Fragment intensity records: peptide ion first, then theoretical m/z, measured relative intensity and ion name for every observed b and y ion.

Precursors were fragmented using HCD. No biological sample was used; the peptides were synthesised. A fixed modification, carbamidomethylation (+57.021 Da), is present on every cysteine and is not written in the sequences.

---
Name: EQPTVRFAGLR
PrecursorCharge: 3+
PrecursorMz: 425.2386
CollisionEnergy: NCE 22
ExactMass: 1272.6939
mz: [508.804, 460.277, 258.108, 360.219, 409.753, 345.224]
intensity: [999, 60, 50, 40, 30, 20]
assignment: ["y9^2+", "y8^2+", "b2", "y6^2+", "y7^2+", "y3"]

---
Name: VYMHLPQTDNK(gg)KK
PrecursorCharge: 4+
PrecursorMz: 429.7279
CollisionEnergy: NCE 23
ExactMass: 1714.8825
mz: [539.612, 485.258, 536.791, 441.577, 593.333, 661.862, 358.196, 424.235, 531.238, 316.198, 263.139, 147.113, 322.665, 395.891, 847.463, 488.265, 727.383, 1072.575]
intensity: [999, 490, 300, 150, 120, 120, 60, 60, 50, 40, 30, 20, 20, 20, 20, 10, 10, 10]
assignment: ["y12^3+", "y11^3+", "y8^2+", "y10^3+", "y9^2+", "y10^2+", "y8^3+", "y6^2+", "b4", "y4^2+", "b2", "y1", "b5^2+", "y9^3+", "y6", "y7^2+", "y11^2+", "y8"]

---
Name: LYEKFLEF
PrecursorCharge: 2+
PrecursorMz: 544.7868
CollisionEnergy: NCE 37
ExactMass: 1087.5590
mz: [166.086, 681.361, 277.155, 683.376, 812.419, 794.445, 534.292, 975.482, 295.129, 408.213, 555.281, 923.487]
intensity: [999, 380, 300, 160, 140, 110, 90, 80, 70, 30, 30, 30]
assignment: ["y1", "b5", "b2", "y5", "y6", "b6", "b4", "y7", "y2", "y3", "y4", "b7"]

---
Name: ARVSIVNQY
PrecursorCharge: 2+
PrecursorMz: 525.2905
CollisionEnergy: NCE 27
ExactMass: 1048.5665
mz: [626.398, 527.330, 740.441, 868.500, 182.081, 370.724, 434.754, 310.140, 424.183, 313.703, 414.246, 228.146, 327.214, 523.251]
intensity: [999, 649, 539, 370, 210, 150, 150, 110, 80, 70, 50, 30, 30, 20]
assignment: ["b6", "b5", "b7", "b8", "y1", "b7^2+", "b8^2+", "y2", "y3", "b6^2+", "b4", "b2", "b3", "y4"]

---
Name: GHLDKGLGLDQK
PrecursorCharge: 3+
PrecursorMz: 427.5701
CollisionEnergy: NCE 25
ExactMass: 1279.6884
mz: [503.769, 195.088, 543.811, 275.171, 560.304, 487.269, 308.172, 730.409, 361.203, 429.756, 147.113, 423.199, 390.198, 503.282, 551.294, 608.315, 446.256, 567.799, 673.388, 337.198, 721.399, 304.661, 389.714, 778.421, 858.504]
intensity: [999, 639, 619, 410, 410, 140, 130, 130, 120, 100, 90, 90, 70, 70, 70, 70, 60, 50, 50, 30, 30, 20, 20, 20, 20]
assignment: ["b10^2+", "b2", "y10^2+", "y2", "y5", "y9^2+", "b3", "y7", "b7^2+", "y8^2+", "y1", "b4", "y3", "y4", "b5", "b6", "b9^2+", "b11^2+", "y6", "y6^2+", "b7", "b6^2+", "b8^2+", "b8", "y8"]